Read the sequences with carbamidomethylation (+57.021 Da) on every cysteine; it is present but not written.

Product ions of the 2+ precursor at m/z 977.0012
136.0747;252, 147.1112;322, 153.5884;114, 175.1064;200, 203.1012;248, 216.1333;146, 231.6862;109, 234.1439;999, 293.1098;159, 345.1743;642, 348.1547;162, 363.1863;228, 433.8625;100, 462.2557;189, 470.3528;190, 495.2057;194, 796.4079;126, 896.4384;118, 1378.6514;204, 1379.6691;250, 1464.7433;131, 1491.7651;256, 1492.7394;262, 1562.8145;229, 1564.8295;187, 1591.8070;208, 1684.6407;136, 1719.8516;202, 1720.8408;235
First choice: TTYEIMRPESIGLVESK [90%]
Modified residues: none | Theoretical neutral mass: 1951.9925 Da | Error: -2.4 ppm | Backbone bonds with an ion: 7 of 16 | Protein: 2-isopropylmalate synthase (leuA, A0A0K2G8K3) | Order taken from the database: Y3-E4, I5-G12
Fragment assignments: 136.0747 -> Imm-Y, 147.1112 -> y1+, 175.1064 -> a2+, 203.1012 -> b2+, 216.1333 -> y2-H2O+, 234.1439 -> y2+, 293.1098 -> int. YE, 345.1743 -> y3-H2O+, 348.1547 -> b3-H2O+, 363.1863 -> y3+, 462.2557 -> y4+, 495.2057 -> b4+, 1378.6514 -> b12+, 1491.7651 -> b13+, 1719.8516 -> b15+, 1720.8408 -> b15+ iso1

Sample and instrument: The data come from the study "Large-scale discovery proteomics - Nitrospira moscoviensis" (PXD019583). The sample comes from Nitrospira moscoviensis. Conditions of this sample: run type: fraction series; strain: M-1; genome: NZ_CP011801.1; material: cells; medium: NOB mineral salts medium with nitrite; setting: membrane bioreactor, steady state; extract: soluble protein fraction, high pH reversed-phase fractionated; fraction: high pH fraction 4. Protease used: trypsin. Spectra from Q Exactive.